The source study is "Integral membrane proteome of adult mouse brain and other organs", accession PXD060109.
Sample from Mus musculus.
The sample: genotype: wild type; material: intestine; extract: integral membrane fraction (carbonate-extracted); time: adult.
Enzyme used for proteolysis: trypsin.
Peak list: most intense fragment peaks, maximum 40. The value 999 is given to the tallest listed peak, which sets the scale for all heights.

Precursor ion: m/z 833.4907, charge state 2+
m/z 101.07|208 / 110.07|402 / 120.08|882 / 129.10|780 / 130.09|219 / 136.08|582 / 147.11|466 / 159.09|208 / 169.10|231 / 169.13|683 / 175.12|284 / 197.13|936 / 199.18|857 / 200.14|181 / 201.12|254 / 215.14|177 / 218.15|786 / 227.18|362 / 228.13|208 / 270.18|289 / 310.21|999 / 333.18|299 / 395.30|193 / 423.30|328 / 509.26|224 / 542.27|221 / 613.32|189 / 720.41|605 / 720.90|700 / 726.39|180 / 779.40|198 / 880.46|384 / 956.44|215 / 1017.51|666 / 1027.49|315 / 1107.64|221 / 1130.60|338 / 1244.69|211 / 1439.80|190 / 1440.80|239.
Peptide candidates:
1) LLPVLIHTFWIDAK - 0.99
Mods: none
Molecular formula: C83H128N18O18
Precursor error: +0.9 ppm
Explained intensity: 78%
Backbone bonds with an ion: 9 of 13
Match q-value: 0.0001
Protein's organism: Mus musculus
Observed mass: 1664.967 Da
Peak identities:
110.07 immonium H
120.08 immonium F
129.10 y1-H2O
130.09 y1-NH3
147.11 y1
159.09 immonium W
169.13 PV-CO internal
197.13 PV internal
199.18 a2
200.14 y2-H2O
201.12 y2-NH3
218.15 y2
227.18 b2
310.21 LPV internal
333.18 y3
395.30 a4
423.30 b4
509.26 y8++
720.41 y12++
720.90 y12++ isotope
779.40 y6
880.46 y7
1017.51 y8
1130.60 y9
1439.80 y12
1440.80 y12 isotope